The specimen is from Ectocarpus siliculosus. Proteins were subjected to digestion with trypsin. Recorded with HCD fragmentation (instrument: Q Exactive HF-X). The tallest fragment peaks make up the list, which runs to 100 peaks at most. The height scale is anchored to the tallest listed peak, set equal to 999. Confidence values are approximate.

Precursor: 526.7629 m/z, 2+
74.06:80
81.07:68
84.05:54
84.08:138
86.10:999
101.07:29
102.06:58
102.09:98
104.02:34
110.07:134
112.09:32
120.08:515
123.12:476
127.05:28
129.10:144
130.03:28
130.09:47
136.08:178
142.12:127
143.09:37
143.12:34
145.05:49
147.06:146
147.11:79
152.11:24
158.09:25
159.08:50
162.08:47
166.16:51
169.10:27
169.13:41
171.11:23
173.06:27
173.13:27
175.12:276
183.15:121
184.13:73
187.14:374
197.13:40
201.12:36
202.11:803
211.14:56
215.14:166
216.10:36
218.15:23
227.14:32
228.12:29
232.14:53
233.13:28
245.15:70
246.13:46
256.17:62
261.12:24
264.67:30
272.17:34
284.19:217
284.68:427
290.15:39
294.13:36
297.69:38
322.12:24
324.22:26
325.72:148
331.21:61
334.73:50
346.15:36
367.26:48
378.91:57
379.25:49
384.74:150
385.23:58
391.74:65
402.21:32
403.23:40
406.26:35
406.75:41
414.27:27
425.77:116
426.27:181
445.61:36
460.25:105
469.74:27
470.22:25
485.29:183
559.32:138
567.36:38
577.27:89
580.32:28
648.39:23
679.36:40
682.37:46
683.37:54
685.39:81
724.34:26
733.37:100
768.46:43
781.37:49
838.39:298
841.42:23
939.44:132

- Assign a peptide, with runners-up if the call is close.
  ITGGFC(+71.04)IDR [0.90]

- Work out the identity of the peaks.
  74.06 -> imm T, 86.10 -> imm L/I, 112.09 -> imm R-17, 120.08 -> imm F, 158.09 -> y1-17, 175.12 -> y1, 187.14 -> a2, 197.13 -> b2-18, 215.14 -> b2, 216.10 -> internal TGG, 290.15 -> y2, 403.23 -> y3, 470.22 -> y8^2, 577.27 -> y4, 724.34 -> y5, 781.37 -> y6, 838.39 -> y7, 939.44 -> y8

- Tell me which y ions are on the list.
  y1, y2, y3, y4, y5, y6, y7 and y8.

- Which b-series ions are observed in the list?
  b2.

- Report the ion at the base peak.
  The ion imm L/I gives the peak at m/z 86.10; it corresponds to the immonium ion of leucine or isoleucine.